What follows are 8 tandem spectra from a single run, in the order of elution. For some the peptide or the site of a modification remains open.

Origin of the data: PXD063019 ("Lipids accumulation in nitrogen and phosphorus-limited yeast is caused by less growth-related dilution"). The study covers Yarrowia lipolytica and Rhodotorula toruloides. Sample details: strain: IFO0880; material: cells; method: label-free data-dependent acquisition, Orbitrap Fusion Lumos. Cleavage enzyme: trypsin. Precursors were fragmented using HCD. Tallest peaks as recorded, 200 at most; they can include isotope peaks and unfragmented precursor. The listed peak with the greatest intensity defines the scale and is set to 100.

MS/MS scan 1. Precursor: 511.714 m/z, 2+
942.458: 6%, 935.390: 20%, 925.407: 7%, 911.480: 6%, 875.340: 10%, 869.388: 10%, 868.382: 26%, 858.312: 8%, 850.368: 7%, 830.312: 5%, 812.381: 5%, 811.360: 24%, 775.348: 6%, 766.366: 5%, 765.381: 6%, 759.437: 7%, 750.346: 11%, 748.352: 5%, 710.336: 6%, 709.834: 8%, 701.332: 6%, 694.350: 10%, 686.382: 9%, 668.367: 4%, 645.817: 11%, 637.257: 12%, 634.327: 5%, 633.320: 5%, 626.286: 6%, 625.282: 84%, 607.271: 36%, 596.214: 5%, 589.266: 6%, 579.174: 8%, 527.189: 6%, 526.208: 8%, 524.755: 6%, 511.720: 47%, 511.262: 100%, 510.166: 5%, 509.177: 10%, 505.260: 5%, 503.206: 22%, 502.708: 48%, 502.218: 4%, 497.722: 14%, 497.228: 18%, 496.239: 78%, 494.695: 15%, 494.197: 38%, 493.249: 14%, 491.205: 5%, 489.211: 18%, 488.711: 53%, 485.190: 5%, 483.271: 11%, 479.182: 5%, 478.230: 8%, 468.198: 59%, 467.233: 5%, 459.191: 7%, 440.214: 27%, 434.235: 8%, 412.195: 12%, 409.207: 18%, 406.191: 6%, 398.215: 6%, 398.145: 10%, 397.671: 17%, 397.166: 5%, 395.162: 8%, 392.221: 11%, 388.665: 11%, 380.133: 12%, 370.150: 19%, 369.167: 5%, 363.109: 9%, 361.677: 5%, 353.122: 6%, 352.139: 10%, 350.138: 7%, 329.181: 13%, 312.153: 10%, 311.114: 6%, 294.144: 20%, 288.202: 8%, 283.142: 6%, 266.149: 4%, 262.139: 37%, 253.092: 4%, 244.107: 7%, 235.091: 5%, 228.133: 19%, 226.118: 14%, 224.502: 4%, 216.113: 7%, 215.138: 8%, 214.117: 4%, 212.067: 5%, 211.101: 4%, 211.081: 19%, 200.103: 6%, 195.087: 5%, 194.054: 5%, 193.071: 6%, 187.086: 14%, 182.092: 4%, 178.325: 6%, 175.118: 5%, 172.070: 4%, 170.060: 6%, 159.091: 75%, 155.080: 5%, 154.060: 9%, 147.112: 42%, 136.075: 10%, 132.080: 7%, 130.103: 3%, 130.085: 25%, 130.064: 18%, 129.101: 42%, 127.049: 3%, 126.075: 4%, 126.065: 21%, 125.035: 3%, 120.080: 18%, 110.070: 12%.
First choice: N[Ammonia-loss]GGWESFDK (90%)
Monoisotopic mass: 1021.4141 Da
Explained intensity: 41%
Bonds covered: 8 of 8
Measured neutral mass: 1021.413 Da
Fragment matches:
mz,ion
120.08,imm. F
127.05,a2
129.10,y1-H2O
130.09,y1-NH3
130.10,y1-H2O 13C
147.11,y1
159.09,imm. W
194.05,b3-H2O
212.07,b3
216.11,internal GW-CO
244.11,internal GW
262.14,y2
370.15,a4
380.13,b4-H2O
397.67,y6-NH3++
398.15,b4
409.21,y3
478.23,y4-H2O
496.24,y4
502.71,prec-H2O++
503.21,prec-H2O++ 13C
509.18,b5-H2O
527.19,b5
596.21,b6-H2O
607.27,y5-H2O
625.28,y5
626.29,y5 13C
811.36,y6
850.37,y7-H2O
868.38,y7
869.39,y7 13C
925.41,y8

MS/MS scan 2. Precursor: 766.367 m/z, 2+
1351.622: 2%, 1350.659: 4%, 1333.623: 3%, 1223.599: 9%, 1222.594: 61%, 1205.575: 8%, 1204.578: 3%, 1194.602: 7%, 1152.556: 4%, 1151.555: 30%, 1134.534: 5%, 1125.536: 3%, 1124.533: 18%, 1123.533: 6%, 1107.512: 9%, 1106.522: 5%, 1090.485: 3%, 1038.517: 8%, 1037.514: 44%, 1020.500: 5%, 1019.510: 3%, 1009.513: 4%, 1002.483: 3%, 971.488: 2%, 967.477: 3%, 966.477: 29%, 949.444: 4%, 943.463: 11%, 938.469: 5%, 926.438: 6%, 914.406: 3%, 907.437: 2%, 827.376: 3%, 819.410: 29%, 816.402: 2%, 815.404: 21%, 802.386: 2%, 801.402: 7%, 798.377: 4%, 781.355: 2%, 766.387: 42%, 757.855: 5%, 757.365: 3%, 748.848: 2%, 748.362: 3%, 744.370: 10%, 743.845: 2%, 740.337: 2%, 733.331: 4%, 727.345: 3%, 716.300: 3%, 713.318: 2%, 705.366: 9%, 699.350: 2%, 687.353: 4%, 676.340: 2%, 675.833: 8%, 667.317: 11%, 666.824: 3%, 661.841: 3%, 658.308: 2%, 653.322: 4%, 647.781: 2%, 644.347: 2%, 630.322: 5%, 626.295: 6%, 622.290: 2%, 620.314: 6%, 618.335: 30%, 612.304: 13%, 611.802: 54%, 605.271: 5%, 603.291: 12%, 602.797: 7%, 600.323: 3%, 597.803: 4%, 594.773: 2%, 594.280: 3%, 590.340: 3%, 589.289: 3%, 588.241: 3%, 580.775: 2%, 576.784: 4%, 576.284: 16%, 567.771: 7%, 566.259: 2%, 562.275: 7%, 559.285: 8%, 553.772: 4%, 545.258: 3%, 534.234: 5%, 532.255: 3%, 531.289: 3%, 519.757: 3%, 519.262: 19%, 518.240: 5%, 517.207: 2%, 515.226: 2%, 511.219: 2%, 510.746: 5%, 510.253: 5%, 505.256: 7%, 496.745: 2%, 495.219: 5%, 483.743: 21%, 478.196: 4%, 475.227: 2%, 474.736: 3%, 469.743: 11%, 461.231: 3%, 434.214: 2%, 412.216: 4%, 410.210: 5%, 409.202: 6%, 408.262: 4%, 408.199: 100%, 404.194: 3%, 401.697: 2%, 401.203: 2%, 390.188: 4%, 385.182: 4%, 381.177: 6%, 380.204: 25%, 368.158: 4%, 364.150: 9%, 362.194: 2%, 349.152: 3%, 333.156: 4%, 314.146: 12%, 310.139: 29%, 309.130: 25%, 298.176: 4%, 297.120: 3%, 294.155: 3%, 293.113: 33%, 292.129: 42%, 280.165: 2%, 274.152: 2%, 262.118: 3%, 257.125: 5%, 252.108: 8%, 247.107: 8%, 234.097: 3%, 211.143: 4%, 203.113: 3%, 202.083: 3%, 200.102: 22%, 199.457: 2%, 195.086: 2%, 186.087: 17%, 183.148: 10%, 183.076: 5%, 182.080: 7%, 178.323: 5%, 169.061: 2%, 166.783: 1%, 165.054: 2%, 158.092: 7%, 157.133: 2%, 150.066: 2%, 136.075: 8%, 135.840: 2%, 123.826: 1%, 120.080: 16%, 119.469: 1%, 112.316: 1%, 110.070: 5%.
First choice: GGHGVPISNFANAQY (99%)
Monoisotopic mass: 1530.7215 Da
Explained intensity: 77%
Bonds covered: 12 of 14
Measured neutral mass: 1530.719 Da
Fragment matches:
mz,ion
110.07,imm. H
120.08,imm. F
136.08,imm. Y
158.09,internal AN-CO
182.08,y1
183.15,internal PI-CO
186.09,internal AN
195.09,internal GH
200.10,internal AQ
202.08,internal SN
211.14,internal PI
234.10,b3-H2O
252.11,b3
257.13,internal ANA
262.12,internal NF
280.17,internal PIS-H2O
292.13,y2-H2O
293.11,y2-NH3
294.16,internal HGV
298.18,internal PIS
309.13,b4
310.14,y2
314.15,internal NAQ
333.16,internal NFA
349.15,internal SNF
364.15,y3-NH3
380.20,a5
381.18,y3
385.18,internal ANAQ
390.19,b5-H2O
401.20,b9-H2O++
401.70,b9-NH3++
404.19,internal FANA
408.20,b5
409.20,b5 13C
412.22,internal PISN
474.74,b10-H2O++
475.23,b10-NH3++
478.20,y4-NH3
483.74,b10++
495.22,y4
505.26,b6
510.25,b11-H2O++
510.75,b11-NH3++
519.26,b11++
559.29,internal PISNF
566.26,y5
567.77,b12-NH3++
576.28,b12++
576.78,b12++ 13C
590.34,a7
600.32,b7-H2O
602.80,b13-H2O++
603.29,b13-NH3++
611.80,b13++
612.30,b13++ 13C
618.34,b7
630.32,internal PISNFA
666.82,b14-H2O++
667.32,b14-NH3++
675.83,b14++
676.34,b14++ 13C
687.35,b8-H2O
705.37,b8
713.32,y6
757.37,prec-H2O++
757.86,prec-NH3++
801.40,b9-H2O
802.39,b9-NH3
819.41,b9
827.38,y7
914.41,y8
949.44,b10-NH3
966.48,b10
967.48,b10 13C
1009.51,a11
1019.51,b11-H2O
1037.51,b11
1038.52,b11 13C
1106.52,y10-H2O
1107.51,y10-NH3
1124.53,y10
1125.54,y10 13C
1134.53,b12-NH3
1151.56,b12
1152.56,b12 13C
1194.60,a13
1204.58,b13-H2O
1205.58,b13-NH3
1222.59,b13
1223.60,b13 13C
1333.62,b14-NH3
1350.66,b14

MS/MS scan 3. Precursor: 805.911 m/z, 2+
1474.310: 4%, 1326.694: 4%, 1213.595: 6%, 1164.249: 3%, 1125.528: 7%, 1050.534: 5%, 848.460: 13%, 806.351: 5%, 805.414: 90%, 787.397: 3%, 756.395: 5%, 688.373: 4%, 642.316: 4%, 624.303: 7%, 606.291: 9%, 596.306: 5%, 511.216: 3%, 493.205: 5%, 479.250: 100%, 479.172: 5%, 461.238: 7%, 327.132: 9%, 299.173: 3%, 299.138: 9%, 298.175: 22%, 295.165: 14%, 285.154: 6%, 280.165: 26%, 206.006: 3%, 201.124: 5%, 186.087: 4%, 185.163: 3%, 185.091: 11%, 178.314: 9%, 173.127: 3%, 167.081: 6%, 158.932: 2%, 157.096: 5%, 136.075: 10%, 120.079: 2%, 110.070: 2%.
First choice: GQVLYSDPSAAYLAR (80%)
Measured neutral mass: 1609.807 Da
Fragment matches:
mz,ion
136.08,imm. Y
186.09,b2
285.15,b3
848.46,y8
1050.53,y10
1213.60,y11
1326.69,y12

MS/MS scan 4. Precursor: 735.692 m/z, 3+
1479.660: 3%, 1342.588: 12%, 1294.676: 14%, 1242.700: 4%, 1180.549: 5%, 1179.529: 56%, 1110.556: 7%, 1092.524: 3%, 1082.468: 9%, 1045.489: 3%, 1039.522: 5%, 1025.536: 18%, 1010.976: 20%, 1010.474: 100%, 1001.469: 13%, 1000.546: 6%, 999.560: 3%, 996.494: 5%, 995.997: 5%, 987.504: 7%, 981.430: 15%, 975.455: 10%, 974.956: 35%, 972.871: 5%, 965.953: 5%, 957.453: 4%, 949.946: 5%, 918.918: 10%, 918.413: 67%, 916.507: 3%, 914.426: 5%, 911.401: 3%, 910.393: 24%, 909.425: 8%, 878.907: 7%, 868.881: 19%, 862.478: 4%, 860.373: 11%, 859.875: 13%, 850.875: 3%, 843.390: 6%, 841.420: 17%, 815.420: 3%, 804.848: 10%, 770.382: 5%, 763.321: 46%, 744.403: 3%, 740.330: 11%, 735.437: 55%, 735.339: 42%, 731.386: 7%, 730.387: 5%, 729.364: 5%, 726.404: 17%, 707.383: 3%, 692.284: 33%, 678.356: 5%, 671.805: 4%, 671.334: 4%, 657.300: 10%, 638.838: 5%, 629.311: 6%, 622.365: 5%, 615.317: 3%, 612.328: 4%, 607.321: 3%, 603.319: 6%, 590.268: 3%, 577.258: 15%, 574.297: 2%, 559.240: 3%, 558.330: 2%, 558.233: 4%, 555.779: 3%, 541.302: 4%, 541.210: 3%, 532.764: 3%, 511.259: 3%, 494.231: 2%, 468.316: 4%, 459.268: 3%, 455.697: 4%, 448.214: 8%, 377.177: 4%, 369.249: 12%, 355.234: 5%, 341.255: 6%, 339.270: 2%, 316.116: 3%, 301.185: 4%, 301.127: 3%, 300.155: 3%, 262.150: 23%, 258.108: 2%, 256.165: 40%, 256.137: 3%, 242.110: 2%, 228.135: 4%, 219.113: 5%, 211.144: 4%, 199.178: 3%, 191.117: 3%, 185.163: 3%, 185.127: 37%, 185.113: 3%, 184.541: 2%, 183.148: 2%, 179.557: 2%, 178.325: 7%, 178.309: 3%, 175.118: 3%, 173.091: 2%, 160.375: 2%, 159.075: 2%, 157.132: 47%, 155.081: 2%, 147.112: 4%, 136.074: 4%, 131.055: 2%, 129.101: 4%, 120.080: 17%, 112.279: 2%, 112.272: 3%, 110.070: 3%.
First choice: ALALVQEHYPTAFADEADSR as its M+1 isotope (99%)
Monoisotopic mass: 2203.0546 Da
Explained intensity: 69%
Bonds covered: 18 of 19
Measured neutral mass: 2204.054 Da (M+1 peak)
Fragment matches:
mz,ion
110.07,imm. H
120.08,imm. F
136.07,imm. Y
155.08,internal TA-H2O
157.13,a2
173.09,internal TA
175.12,y1
185.13,b2
191.12,internal AF-CO
219.11,internal AF
228.14,internal VQ
256.17,b3
258.11,internal QE
262.15,y2
301.13,internal HY
316.12,internal ADE
341.26,a4
369.25,b4
377.18,y3
448.21,y4
455.70,y8++
468.32,b5
558.23,internal QEHY
559.24,internal QEHY 13C
577.26,y5
590.27,y11++
603.32,b11-H2O++
612.33,b11++
638.84,b12-H2O++
671.81,y12++
692.28,y6
729.36,prec-H2O+++
740.33,y13++
763.32,y7
804.85,y14++
859.88,y15-H2O++
860.37,y15-H2O++ 13C
862.48,b8
868.88,y15++
910.39,y8
911.40,y8 13C
918.41,y16++
918.92,y16++ 13C
965.95,y17-H2O++
974.96,y17++
975.46,y17++ 13C
981.43,y9
1001.47,y18-H2O++
1010.47,y18++
1010.98,y18++ 13C
1025.54,b9
1082.47,y10
1179.53,y11
1294.68,b12
1342.59,y12
1479.66,y13

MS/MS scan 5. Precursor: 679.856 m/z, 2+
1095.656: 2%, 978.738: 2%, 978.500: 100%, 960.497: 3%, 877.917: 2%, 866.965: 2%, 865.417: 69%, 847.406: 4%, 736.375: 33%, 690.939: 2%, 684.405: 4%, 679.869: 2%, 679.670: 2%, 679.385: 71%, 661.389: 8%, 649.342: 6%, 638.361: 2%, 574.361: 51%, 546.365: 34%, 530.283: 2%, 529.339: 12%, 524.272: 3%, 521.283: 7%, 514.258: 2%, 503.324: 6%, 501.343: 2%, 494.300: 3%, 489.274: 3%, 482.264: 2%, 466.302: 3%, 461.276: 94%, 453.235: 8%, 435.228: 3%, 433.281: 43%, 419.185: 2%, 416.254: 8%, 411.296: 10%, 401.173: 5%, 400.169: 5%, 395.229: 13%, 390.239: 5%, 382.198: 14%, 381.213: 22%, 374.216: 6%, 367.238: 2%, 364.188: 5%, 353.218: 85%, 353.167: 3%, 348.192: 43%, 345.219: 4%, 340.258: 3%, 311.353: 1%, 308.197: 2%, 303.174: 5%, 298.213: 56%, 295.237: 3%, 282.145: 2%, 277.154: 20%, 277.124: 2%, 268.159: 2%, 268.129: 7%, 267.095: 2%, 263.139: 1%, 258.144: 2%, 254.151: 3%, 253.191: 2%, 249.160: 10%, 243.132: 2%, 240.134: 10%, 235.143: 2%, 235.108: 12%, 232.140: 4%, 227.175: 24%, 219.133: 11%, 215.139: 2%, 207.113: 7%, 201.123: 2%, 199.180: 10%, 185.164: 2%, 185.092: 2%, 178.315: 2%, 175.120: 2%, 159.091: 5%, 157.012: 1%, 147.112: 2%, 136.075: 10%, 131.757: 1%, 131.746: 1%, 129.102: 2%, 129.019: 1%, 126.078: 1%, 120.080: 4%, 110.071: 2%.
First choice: VD[Dehydrated]ALLESQFAAGR (85%)
Monoisotopic mass: 1357.6990 Da
Explained intensity: 41%
Bonds covered: 10 of 12
Measured neutral mass: 1357.697 Da
Fragment matches:
mz,ion
120.08,imm. F
175.12,y1
232.14,y2
240.13,a3
268.13,b3
282.15,internal D[Dehydrated]AL
298.21,internal ALL
303.17,y3
353.22,a4
374.22,y4
381.21,b4
395.23,internal D[Dehydrated]ALL
466.30,a5
494.30,b5
521.28,y5
649.34,y6
736.38,y7
847.41,y8-H2O
865.42,y8
960.50,y9-H2O
978.50,y9

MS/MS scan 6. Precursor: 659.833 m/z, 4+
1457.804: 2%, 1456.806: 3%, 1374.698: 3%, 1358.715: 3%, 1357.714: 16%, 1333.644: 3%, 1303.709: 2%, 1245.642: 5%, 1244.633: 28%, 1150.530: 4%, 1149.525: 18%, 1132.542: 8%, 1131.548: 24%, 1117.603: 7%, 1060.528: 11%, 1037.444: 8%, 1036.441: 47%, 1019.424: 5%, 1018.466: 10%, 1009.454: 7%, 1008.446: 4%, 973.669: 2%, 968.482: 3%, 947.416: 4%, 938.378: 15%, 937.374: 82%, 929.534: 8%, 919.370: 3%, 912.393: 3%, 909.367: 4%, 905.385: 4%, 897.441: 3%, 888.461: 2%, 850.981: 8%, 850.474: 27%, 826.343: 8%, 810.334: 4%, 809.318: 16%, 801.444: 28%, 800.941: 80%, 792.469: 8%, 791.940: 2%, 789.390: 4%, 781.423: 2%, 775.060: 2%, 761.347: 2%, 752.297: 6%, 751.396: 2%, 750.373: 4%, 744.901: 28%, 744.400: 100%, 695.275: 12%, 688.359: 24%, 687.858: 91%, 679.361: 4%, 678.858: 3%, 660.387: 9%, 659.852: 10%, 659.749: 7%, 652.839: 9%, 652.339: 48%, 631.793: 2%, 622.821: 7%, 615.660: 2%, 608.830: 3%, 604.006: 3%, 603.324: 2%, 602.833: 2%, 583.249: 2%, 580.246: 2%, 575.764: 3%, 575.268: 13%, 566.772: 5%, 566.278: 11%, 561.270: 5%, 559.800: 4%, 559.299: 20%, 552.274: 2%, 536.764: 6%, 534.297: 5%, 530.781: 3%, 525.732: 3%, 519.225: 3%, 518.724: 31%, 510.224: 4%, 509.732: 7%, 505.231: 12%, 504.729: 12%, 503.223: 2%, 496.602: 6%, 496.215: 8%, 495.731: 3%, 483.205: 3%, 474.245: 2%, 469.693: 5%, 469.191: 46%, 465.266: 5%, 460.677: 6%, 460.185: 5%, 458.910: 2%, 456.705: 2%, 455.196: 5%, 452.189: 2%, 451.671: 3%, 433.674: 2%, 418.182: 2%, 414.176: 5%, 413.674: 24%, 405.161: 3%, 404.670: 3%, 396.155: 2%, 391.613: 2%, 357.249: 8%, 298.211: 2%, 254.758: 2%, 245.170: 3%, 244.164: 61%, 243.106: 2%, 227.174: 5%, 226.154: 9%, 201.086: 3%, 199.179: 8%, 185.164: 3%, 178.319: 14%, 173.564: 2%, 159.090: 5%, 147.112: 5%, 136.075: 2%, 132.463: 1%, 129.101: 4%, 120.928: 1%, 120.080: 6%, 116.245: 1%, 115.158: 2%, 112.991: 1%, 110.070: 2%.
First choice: AENHGADGGQVLIAWGMHGGHAIIPK (99%)
Monoisotopic mass: 2635.3078 Da
Explained intensity: 71%
Bonds covered: 18 of 25
Measured neutral mass: 2635.303 Da
Fragment matches:
mz,ion
110.07,imm. H
129.10,y1-H2O
147.11,y1
159.09,imm. W
199.18,internal LI-CO
201.09,b2
226.15,y2-H2O
227.17,internal LI
243.11,internal GGQ
244.16,y2
245.17,y2 13C
298.21,internal LIA
357.25,y3
396.16,b9-H2O++
405.16,b9++
452.19,b4
458.91,y13+++
460.19,b10-H2O++
460.68,b10-NH3++
465.27,y9++
469.19,b10++
469.69,b10++ 13C
496.60,y14+++
518.72,b11++
519.23,b11++ 13C
530.78,y10++
534.30,y15+++
559.30,y11++
559.80,y11++ 13C
575.27,b12++
580.25,b6
652.34,y12++
652.84,y12++ 13C
687.86,y13++
688.36,y13++ 13C
695.28,b7
744.40,y14++
744.90,y14++ 13C
752.30,b8
792.47,y8
800.94,y15++
801.44,y15++ 13C
809.32,b9
850.47,y16++
850.98,y16++ 13C
919.37,b10-H2O
929.53,y9
937.37,b10
938.38,b10 13C
1008.45,a11
1019.42,b11-NH3
1036.44,b11
1037.44,b11 13C
1117.60,y11
1149.53,b12
1150.53,b12 13C
1333.64,b14
1374.70,y13

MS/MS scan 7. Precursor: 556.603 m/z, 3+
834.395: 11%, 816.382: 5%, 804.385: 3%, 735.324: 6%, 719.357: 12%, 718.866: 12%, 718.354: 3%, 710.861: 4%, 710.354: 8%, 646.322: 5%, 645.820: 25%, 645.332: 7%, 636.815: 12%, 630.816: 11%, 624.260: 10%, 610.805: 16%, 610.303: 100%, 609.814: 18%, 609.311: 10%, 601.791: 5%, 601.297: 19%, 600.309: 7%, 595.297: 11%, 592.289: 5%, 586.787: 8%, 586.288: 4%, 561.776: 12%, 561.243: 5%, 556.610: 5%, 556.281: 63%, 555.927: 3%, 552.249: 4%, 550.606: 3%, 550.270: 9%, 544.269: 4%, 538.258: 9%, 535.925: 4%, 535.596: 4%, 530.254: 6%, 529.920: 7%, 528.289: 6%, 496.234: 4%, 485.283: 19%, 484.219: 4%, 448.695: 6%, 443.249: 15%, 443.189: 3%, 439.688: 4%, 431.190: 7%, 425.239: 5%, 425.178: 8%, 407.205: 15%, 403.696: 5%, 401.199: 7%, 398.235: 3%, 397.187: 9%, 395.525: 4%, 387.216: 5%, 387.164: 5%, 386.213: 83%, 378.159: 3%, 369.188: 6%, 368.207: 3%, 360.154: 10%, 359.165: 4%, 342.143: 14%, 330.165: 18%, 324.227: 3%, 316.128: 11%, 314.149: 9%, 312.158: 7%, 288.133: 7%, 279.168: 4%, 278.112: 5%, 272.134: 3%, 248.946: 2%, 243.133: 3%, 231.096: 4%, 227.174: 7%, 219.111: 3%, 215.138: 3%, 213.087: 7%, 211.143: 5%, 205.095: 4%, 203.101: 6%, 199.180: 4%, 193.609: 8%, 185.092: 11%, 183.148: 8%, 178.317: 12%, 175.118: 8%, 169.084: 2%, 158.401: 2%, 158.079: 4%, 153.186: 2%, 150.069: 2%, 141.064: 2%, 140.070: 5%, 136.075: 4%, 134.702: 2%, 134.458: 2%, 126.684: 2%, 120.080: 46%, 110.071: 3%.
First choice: ETFAPLLGSQDVPNR with an aluminium ion in place of three protons (+23.958 Da); the site is not settled (45%); or ETFAPILGSQDVPNR plus an aluminium ion in place of three protons (+23.958 Da), site not determined (45%)
Measured neutral mass: 1666.787 Da
Fragment matches (first sequence):
mz,ion
120.08,imm. F
175.12,y1
183.15,internal PL-CO
193.61,y3++
199.18,internal LL-CO
203.10,a2
211.14,internal PL
213.09,b2-H2O
219.11,internal FA
227.17,internal LL
231.10,b2
272.13,y2-NH3
324.23,internal PLL
360.15,b3-H2O
369.19,y3-NH3
378.16,b3
386.21,y3
387.22,y3 13C
431.19,b4-H2O
439.69,y8-H2O++
448.70,y8++
485.28,y4
496.23,y9-H2O++
561.78,y10++
601.30,y11-H2O++
601.79,y11-NH3++
610.30,y11++
610.81,y11++ 13C
624.26,y5
636.82,y12-H2O++
645.82,y12++
646.32,y12++ 13C
710.35,y13-H2O++
710.86,y13-H2O++ 13C
719.36,y13++
834.40,prec++

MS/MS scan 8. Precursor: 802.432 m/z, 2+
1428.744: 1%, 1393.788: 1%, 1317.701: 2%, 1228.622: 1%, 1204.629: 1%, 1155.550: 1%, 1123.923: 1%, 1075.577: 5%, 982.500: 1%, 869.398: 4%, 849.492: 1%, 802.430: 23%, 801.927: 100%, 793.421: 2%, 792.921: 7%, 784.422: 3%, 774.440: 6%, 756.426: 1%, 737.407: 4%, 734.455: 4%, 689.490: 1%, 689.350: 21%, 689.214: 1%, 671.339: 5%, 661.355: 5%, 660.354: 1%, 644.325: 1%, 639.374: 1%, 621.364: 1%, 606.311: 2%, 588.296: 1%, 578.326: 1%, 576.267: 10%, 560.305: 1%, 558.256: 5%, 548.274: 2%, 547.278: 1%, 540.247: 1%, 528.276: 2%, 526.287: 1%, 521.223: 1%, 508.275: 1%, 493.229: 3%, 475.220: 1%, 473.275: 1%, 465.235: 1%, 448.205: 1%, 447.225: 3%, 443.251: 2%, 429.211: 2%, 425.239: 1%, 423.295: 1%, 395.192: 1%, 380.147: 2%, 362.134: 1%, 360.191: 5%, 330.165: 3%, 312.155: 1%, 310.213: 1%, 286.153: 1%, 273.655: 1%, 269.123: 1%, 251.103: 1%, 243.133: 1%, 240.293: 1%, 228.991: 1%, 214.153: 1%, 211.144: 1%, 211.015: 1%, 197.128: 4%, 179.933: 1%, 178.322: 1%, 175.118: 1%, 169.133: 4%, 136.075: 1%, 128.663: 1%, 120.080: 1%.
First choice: ERIEPEDIFVLSR as its M+1 isotope (99%)
Monoisotopic mass: 1601.8413 Da
Explained intensity: 58%
Bonds covered: 9 of 12
Measured neutral mass: 1602.849 Da (M+1 peak)
Fragment matches:
mz,ion
120.08,imm. F
175.12,y1
269.12,b2-NH3
286.15,b2
425.24,y7++
528.28,b4
606.31,b10-NH3++
621.36,y5
734.46,y6
737.41,y12++
792.92,prec-H2O++
793.42,prec-H2O++ 13C
801.93,prec++
802.43,prec++ 13C
849.49,y7
869.40,b7
982.50,b8
1075.58,y9
1204.63,y10
1228.62,b10
1317.70,y11
1428.74,b12